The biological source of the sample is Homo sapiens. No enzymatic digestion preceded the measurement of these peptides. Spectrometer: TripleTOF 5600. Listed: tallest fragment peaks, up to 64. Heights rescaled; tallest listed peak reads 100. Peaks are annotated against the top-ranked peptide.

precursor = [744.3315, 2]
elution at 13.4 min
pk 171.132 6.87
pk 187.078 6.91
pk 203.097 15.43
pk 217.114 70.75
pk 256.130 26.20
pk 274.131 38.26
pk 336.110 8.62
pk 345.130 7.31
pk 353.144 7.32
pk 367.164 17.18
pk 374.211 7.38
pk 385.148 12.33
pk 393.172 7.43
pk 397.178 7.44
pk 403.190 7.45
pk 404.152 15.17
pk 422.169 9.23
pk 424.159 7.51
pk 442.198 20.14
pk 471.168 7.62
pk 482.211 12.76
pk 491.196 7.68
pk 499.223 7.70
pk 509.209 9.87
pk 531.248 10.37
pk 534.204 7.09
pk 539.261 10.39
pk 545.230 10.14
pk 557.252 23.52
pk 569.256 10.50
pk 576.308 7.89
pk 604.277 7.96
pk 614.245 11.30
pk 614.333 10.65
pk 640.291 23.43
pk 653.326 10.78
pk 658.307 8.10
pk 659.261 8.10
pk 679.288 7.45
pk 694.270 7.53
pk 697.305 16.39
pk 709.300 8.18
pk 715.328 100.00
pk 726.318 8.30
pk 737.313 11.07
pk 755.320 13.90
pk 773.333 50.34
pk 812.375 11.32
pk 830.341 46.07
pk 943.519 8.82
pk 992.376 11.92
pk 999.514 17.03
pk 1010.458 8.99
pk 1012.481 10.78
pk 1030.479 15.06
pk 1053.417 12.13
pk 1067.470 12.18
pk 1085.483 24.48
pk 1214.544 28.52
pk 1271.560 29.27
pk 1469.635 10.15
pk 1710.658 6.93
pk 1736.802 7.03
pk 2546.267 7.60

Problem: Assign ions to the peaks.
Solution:
715.33,y7
217.11,y2
773.33,b8
830.34,y8
274.13,y3
1271.56,b13
1214.54,b12
256.13,y3-H2O
1085.48,b11
640.29,b7-H2O
442.20,int PSQE
697.31,y7-H2O
1030.48,y10
755.32,b8-H2O
1067.47,b11-H2O
812.38,y8-H2O
1012.48,y10-H2O
531.25,y5
545.23,b6
658.31,b7
499.22,int PSQEG
403.19,y4
353.14,b4-H2O

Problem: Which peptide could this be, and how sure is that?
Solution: {"SEGPSSLDPSQEGPT": "99%"}

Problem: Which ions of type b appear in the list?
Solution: b6, b7, b8, b11, b12 and b13.

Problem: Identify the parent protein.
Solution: Sequestosome-1 (SQSTM1, Q13501), residues 361 to 375.

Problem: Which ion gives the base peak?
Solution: Ion y7 is the peak at m/z 715.328: the last 7 residues (PSQEGPT), charge 1+.